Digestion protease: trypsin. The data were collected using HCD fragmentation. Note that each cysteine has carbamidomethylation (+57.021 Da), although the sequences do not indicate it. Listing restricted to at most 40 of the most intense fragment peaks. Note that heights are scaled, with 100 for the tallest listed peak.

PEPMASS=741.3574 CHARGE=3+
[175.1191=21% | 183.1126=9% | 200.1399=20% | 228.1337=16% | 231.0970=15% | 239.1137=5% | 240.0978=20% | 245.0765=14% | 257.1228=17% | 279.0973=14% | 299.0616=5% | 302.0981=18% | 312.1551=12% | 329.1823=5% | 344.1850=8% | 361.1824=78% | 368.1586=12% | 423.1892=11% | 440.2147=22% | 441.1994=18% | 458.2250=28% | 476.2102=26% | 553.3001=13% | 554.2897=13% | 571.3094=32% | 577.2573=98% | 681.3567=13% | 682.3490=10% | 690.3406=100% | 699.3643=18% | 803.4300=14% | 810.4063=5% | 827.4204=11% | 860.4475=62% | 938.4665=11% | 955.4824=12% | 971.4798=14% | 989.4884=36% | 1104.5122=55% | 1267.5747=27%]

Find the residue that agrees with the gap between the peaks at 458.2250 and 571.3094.
The spacing comes out at 113.0844. That corresponds to leucine or isoleucine (L/I), residue mass 113.0841.

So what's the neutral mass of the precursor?
Neutral mass = 3 × (m/z − 1.00728) = 2221.050 Da.

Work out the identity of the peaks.
175.1191: y1, 361.1824: y3, 476.2102: y4, 577.2573: y5, 690.3406: y6, 803.4300: y7, 860.4475: y8, 989.4884: y9, 1104.5122: y10, 1267.5747: y11, 228.1337: b2, 329.1823: b3, 458.2250: b4, 571.3094: b5, 699.3643: b6, 827.4204: b7, 955.4824: b8, 971.4798: y9-H2O, 312.1551: b3-NH3, 440.2147: b4-H2O, 441.1994: b4-NH3, 553.3001: b5-H2O, 681.3567: b6-H2O, 682.3490: b6-NH3, 810.4063: b7-NH3, 938.4665: b8-NH3, 200.1399: a2, 231.0970: int. TE, 245.0765: int. DE, 257.1228: int. QQ, 279.0973: int. YD, 302.0981: int. DEG

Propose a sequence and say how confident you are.
QVTEIQQQYDEGLITDGER 0.99

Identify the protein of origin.
DNA-directed RNA polymerase subunit beta' (rpoC, Q6MJ10, Bdellovibrio bacteriovorus), residues 647 to 665.